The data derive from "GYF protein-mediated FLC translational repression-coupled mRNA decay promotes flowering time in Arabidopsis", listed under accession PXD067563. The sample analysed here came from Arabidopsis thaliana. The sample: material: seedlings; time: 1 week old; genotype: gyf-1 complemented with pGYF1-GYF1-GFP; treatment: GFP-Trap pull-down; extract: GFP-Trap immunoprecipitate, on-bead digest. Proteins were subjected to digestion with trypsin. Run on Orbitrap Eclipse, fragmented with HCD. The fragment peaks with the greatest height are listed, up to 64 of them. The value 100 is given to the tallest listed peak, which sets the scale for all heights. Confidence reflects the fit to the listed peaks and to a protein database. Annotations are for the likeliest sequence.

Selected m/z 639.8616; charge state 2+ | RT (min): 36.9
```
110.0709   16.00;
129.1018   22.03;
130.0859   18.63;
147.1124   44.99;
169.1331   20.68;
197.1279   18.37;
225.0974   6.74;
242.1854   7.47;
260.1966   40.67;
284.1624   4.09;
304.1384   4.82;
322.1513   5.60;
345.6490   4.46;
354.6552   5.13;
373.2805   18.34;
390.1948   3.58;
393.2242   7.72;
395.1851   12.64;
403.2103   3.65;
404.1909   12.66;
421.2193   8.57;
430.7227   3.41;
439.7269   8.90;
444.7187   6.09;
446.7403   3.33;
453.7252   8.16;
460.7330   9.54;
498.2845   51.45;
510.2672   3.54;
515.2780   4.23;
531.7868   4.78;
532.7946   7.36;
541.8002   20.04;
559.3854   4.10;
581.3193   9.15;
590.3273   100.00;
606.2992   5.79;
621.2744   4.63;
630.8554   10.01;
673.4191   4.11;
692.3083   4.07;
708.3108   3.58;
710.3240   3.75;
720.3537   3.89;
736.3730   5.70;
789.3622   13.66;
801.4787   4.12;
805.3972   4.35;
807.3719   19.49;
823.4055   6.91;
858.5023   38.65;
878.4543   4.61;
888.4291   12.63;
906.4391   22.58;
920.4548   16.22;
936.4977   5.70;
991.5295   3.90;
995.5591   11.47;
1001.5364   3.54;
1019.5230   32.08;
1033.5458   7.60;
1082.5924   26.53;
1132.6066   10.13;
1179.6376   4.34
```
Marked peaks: [(147.1124, "y1"), (260.1966, "y2"), (373.2805, "y3"), (559.3854, "y5"), (673.4191, "y6"), (801.4787, "y7"), (858.5023, "y8"), (995.5591, "y9"), (498.2845, "y9²⁺"), (1082.5924, "y10"), (541.8002, "y10²⁺"), (1179.6376, "y11"), (590.3273, "y11²⁺"), (197.1279, "b2"), (284.1624, "b3"), (421.2193, "b4"), (606.2992, "b6"), (807.3719, "b8"), (404.1909, "b8²⁺"), (906.4391, "b9"), (453.7252, "b9²⁺"), (1019.5230, "b10"), (510.2672, "b10²⁺"), (1132.6066, "b11"), (129.1018, "y1-H2O"), (130.0859, "y1-NH3"), (242.1854, "y2-H2O"), (532.7946, "y10-H2O²⁺"), (581.3193, "y11-H2O²⁺"), (403.2103, "b4-H2O"), (789.3622, "b8-H2O"), (395.1851, "b8-H2O²⁺"), (888.4291, "b9-H2O"), (444.7187, "b9-H2O²⁺"), (169.1331, "a2"), (393.2242, "a4"), (991.5295, "a10"), (630.8554, "prec-H2O²⁺"), (225.0974, "internal SH"), (304.1384, "internal PSH-H2O"), (322.1513, "internal PSH"), (621.2744, "internal PSHGQN"), (110.0709, "imm. H")]
Peptide: VPSHGQNSVLLK
ID confidence: 99%
Other contenders: -
Monoisotopic mass: 1277.7092 Da
Share of listed intensity explained: 86%
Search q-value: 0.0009
Cleavage: one end was not made by the enzyme
Order not fixed by the main ion series: none